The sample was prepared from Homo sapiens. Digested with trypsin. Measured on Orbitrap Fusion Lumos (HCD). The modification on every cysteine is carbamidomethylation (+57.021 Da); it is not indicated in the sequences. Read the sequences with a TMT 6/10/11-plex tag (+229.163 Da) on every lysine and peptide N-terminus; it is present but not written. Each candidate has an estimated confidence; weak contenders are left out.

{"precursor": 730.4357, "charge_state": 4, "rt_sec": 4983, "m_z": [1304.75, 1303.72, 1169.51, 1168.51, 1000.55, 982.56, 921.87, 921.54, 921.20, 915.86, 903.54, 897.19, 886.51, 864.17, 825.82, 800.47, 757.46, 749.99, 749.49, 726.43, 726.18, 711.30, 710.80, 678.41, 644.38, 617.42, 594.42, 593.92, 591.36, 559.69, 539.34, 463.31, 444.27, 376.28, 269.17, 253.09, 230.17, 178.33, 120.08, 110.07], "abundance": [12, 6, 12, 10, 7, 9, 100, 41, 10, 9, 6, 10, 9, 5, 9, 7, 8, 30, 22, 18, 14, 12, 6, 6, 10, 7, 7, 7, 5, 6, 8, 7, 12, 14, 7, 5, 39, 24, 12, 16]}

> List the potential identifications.
  VDSLLENLEKIEKEQSK	99%

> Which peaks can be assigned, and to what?
376.28: y1; 463.31: y2; 591.36: y3; 539.34: y5 2+; 559.69: y8 3+; 678.41: y11 3+; 825.82: y15 3+; 864.17: y16 3+; 444.27: b2; 644.38: b4; 757.46: b5; 886.51: b6; 1000.55: b7; 800.47: b10 2+; 921.54: b12 2+; 726.18: precursor-NH3 4+; 230.17: cleaved tag; 726.43: precursor-NH3 4+ 13C

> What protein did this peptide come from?
Heterogeneous nuclear ribonucleoprotein C-like 1 (HNRNPCL1, O60812), residues 194 to 210; the same sequence is also encoded elsewhere (other genes: 2).

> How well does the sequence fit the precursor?
Compared with the calculated m/z (730.4360), the error amounts to -0.4 ppm.

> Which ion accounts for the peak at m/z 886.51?
The identity of the m/z 886.51 peak is b6: the first 6 residues (VDSLLE), charge 1+.

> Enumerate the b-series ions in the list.
b2, b4, b5, b6, b7, b10 and b12.